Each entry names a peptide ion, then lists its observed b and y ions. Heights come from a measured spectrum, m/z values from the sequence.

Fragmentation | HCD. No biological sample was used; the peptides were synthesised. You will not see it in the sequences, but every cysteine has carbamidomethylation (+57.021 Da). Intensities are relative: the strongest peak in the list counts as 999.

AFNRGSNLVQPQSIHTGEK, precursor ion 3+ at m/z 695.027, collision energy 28
(147.113) 31 [y1] | (374.180) 49 [b7^2] | (430.722) 262 [b8^2] | (434.225) 40 [y4] | (480.257) 94 [b9^2] |
(498.759) 477 [y9^2] | (544.286) 76 [b10^2] | (571.283) 78 [y5] | (684.367) 32 [y6] | (747.353) 153 [b7] |
(771.400) 124 [y7] | (825.429) 23 [b15^2] | (860.437) 485 [b8] | (899.458) 36 [y8] | (959.506) 433 [b9] |
(996.511) 999 [y9] | (1087.564) 296 [b10] | (1124.569) 78 [y10] | (1223.638) 57 [y11]

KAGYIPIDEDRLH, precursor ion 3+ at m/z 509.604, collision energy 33
(156.077) 969 [y1] | (200.139) 41 [b2] | (213.135) 26 [y3^2] | (257.161) 30 [b3] | (267.158) 14 [b5^2] |
(269.161) 78 [y2] | (270.648) 33 [y4^2] | (315.684) 35 [b6^2] | (335.169) 42 [y5^2] | (392.683) 35 [y6^2] |
(420.224) 212 [b4] | (425.262) 137 [y3] | (449.225) 27 [y7^2] | (497.751) 371 [y8^2] | (533.308) 999 [b5] |
(540.289) 170 [y4] | (554.293) 44 [y9^2] | (629.825) 60 [b11^2] | (630.361) 94 [b6] | (669.331) 279 [y5] |
(686.367) 28 [b12^2] | (699.854) 21 [y12^2] | (743.445) 24 [b7] | (784.358) 815 [y6] | (858.472) 35 [b8] |
(897.442) 187 [y7] | (994.495) 352 [y8] | (1107.579) 14 [y9]

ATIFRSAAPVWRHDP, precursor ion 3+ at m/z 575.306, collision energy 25
(116.071) 873 [y1] | (173.092) 190 [b2] | (231.098) 125 [y2] | (453.733) 830 [y7^2] | (458.256) 162 [b9^2] |
(489.251) 141 [y8^2] | (524.258) 101 [y4] | (710.337) 307 [y5] | (719.871) 243 [y12^2] | (747.410) 309 [b13^2] |
(747.415) 309 [b7] | (776.413) 274 [y13^2] | (804.923) 999 [b14^2] | (818.452) 728 [b8] | (906.458) 206 [y7]

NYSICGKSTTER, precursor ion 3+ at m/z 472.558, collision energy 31
(175.119) 329 [y1] | (278.114) 81 [b2] | (304.162) 77 [y2] | (389.706) 90 [y7^2] | (405.209) 91 [y3] |
(469.722) 999 [y8^2] | (506.257) 156 [y4] | (526.264) 443 [y9^2] | (569.780) 690 [y10^2] | (593.289) 400 [y5] |
(651.311) 195 [y11^2] | (721.384) 101 [y6] | (778.405) 319 [y7] | (938.436) 310 [y8]

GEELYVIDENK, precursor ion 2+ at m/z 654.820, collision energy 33
(147.113) 107 [y1] | (187.071) 999 [b2] | (261.156) 259 [y2] | (316.114) 747 [b3] | (390.198) 163 [y3] |
(429.198) 135 [b4] | (440.724) 12 [y7^2] | (505.225) 397 [y4] | (592.261) 42 [b5] | (618.309) 508 [y5] |
(691.330) 29 [b6] | (717.378) 464 [y6] | (880.441) 571 [y7] | (993.525) 129 [y8] | (1122.568) 59 [y9]

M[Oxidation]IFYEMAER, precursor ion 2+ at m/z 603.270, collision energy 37
(175.119) 591 [y1] | (261.127) 201 [b2] | (408.195) 168 [b3] | (506.239) 335 [y4] | (635.282) 316 [y5] |
(798.345) 624 [y6] | (945.413) 999 [y7] | (1058.498) 57 [y8]

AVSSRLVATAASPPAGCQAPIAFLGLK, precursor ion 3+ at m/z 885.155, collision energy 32
(147.113) 154 [y1] | (171.113) 87 [b2] | (258.145) 49 [b3] | (260.197) 56 [y2] | (317.218) 117 [y3] |
(430.302) 99 [y4] | (501.278) 42 [b5] | (577.371) 79 [y5] | (614.362) 37 [b6] | (648.408) 80 [y6] |
(713.430) 96 [b7] | (721.895) 110 [y14^2] | (770.421) 999 [y15^2] | (784.468) 77 [b8] | (858.545) 257 [y8] |
(929.582) 92 [y9] | (956.552) 118 [b10] | (1027.589) 167 [b11] | (1114.621) 520 [b12] | (1274.693) 80 [y12] |
(1345.730) 59 [y13] | (1442.782) 141 [y14] | (1539.835) 76 [y15]

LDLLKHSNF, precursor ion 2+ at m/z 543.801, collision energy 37
(166.086) 440 [y1] | (229.118) 999 [b2] | (280.129) 67 [y2] | (342.202) 414 [b3] | (367.161) 36 [y3] |
(373.203) 33 [y6^2] | (429.745) 112 [y7^2] | (455.286) 65 [b4] | (461.261) 49 [b8^2] | (487.259) 75 [y8^2] |
(504.220) 882 [y4] | (632.315) 565 [y5] | (720.440) 35 [b6] | (745.399) 391 [y6] | (807.472) 66 [b7] |
(858.483) 224 [y7] | (921.515) 35 [b8] | (973.510) 259 [y8]

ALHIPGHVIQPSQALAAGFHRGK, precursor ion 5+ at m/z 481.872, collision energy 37
(147.113) 302 [y1] | (185.128) 444 [b2] | (204.134) 93 [y2] | (249.151) 115 [y4^2] | (258.145) 69 [y7^3] |
(295.176) 86 [b6^2] | (322.187) 999 [b3] | (322.685) 110 [y5^2] | (351.196) 273 [y6^2] | (360.235) 180 [y3] |
(363.706) 972 [b7^2] | (386.714) 417 [y7^2] | (413.240) 814 [b8^2] | (422.233) 616 [y8^2] | (435.271) 380 [b4] |
(469.782) 463 [b9^2] | (478.775) 225 [y9^2] | (497.294) 405 [y4] | (514.293) 279 [y10^2] | (533.811) 529 [b10^2] |
(589.346) 77 [b6] | (701.384) 759 [y6] | (726.405) 308 [b7] | (772.421) 565 [y7] | (825.473) 147 [b8] |
(843.458) 486 [y8] | (938.557) 112 [b9] | (956.542) 119 [y9] | (1066.616) 60 [b10]